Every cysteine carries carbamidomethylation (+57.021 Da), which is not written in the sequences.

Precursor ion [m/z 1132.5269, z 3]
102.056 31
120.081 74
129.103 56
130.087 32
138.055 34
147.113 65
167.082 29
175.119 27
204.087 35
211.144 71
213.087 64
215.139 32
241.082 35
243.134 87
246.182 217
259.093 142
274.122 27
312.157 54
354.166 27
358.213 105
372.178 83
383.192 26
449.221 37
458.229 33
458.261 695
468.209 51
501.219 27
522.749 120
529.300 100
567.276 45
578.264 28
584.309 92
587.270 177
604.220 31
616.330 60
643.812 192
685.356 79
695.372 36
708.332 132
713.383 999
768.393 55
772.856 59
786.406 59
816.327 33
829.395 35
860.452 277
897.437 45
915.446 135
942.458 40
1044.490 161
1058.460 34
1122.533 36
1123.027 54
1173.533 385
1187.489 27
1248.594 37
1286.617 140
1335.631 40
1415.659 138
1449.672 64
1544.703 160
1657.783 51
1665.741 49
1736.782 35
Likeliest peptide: [Acetyl]-IGFPETTEEELEEIASENSDCIFPSAPDVK (fairly confident, 90%)
Modifications: acetylation on the N-terminus; Intensity explained: 57%; Protein's organism: Homo sapiens; Neutral mass: 3394.559 Da
Marked peaks:
713.383 y7
458.261 y4
860.452 y8
246.182 y2
259.093 int. EE
358.213 int. IFP
529.300 y5
243.134 int. EL
372.178 int. EEL
120.081 F immonium
147.113 y1
213.087 int. PD
1449.672 y13
616.330 y6
129.103 y1-H2O
312.157 int. PDV
468.209 int. PSAPD
1665.741 y15
567.276 int. PSAPDV
1335.631 y12
1248.594 y11
695.372 y7-H2O
1736.782 y16
241.082 int. EE-H2O
130.087 y1-NH3
215.139 int. EL-CO
102.056 E immonium
501.219 int. EEEL
354.166 int. EEL-H2O
274.122 int. CI
383.192 int. APDV

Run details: Sample species: Homo sapiens. Conditions of this sample: material: bladder tissue; method: LC-MS/MS, Q Exactive HF. Protein digestion was performed with trypsin. The peptide ions were fragmented by HCD.